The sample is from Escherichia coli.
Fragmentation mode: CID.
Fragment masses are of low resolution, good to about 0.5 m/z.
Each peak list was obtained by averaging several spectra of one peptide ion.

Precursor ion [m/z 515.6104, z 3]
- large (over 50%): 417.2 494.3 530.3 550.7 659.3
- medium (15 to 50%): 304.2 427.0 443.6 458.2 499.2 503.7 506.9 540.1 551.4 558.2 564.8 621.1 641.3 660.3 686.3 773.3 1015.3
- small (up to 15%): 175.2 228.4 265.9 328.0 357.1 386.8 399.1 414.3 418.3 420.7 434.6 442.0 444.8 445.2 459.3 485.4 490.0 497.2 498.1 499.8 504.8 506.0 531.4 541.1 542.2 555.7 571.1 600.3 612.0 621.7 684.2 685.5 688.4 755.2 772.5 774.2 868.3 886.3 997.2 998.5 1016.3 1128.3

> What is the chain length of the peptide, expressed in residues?
The peptide is 13 residues long.

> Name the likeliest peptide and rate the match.
ESEVLTNLEILER, probability 99%

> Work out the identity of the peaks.
ion	m/z
y5 or b6	659.3
y3	417.2
y4	530.3
y8++	494.3
y9++	550.7
y2	304.2
b8++ or y7++	443.6
b7	773.3
b9	1015.3
b9-H2O++	499.2
b10++	564.8
b5	558.2
b12++	686.3
y5-H2O or b6-H2O	641.3
y4++	265.9
b10-H2O++	555.7
y6	772.5
y6++	386.8
y7 or b8	886.3
y4 M+1	531.4
y10++	600.3
y8-H2O++	485.4
y3-H2O	399.1
y3 M+1	418.3
b9 M+1	1016.3
b4	445.2
b7 M+1	774.2
y1	175.2
b3-H2O	328.0

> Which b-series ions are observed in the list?
b4, b5, b7, b9, b10 and b12.

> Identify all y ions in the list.
y1, y2, y3, y4, y6, y8, y9 and y10.

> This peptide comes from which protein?
Uncharacterized oxidoreductase YhhX (yhhX, P46853), residues 319 to 331.

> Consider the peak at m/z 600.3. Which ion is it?
The ion observed at m/z 600.3 is y10++. It represents the last 10 residues (VLTNLEILER), charge 2+.